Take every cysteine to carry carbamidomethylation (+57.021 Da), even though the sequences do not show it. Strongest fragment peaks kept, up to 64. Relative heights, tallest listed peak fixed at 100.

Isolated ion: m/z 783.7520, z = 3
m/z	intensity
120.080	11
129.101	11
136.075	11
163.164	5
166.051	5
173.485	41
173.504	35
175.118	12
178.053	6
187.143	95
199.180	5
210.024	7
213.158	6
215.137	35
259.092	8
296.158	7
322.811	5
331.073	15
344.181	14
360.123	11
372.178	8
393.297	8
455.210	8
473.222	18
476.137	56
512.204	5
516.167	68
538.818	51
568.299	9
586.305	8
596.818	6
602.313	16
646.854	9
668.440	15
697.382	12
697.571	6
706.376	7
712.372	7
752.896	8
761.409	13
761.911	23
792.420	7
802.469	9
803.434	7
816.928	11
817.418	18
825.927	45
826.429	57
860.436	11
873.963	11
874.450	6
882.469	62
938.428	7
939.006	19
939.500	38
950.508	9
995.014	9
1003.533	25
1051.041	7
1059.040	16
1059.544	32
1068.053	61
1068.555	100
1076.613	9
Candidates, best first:
* TIEELLEQTTDHRDGLPLLR | 0.99
Modifications: none
Backbone bonds with an ion: 11 of 19
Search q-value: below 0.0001
From protein: Interferon-induced very large GTPase 1 (Gvin1, Q80SU7)
Position in protein: 323-342
Taxon: Mus musculus
Measured neutral mass: 2348.234 Da
Order taken from the database: T1-I2, T10-D11, H12-D14, G15-L19
Peaks accounted for: {"y1+": 175.118, "a2+": 187.143, "b2+": 215.137, "int(EE)": 259.092, "b3+": 344.181, "b4-H2O+": 455.210, "b4+": 473.222, "y9++": 538.818, "b5-H2O+": 568.299, "b5+": 586.305, "y11++": 646.854, "y6+": 668.440, "y12++": 697.382, "y18+++": 712.372, "y13-NH3++": 752.896, "y13++": 761.409, "y13++ isotope": 761.911, "y14-H2O++": 816.928, "y14-NH3++": 817.418, "y14++": 825.927, "y14++ isotope": 826.429, "y15-NH3++": 873.963, "y15++": 882.469, "y16++": 939.006, "y16++ isotope": 939.500, "y17-NH3++": 995.014, "y17++": 1003.533, "y18-H2O++": 1059.040, "y18-NH3++": 1059.544, "y18++": 1068.053, "y18++ isotope": 1068.555}

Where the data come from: Species sampled: Mus musculus. The digest was prepared with trypsin. Instrument = Orbitrap Fusion Lumos; fragmentation = HCD.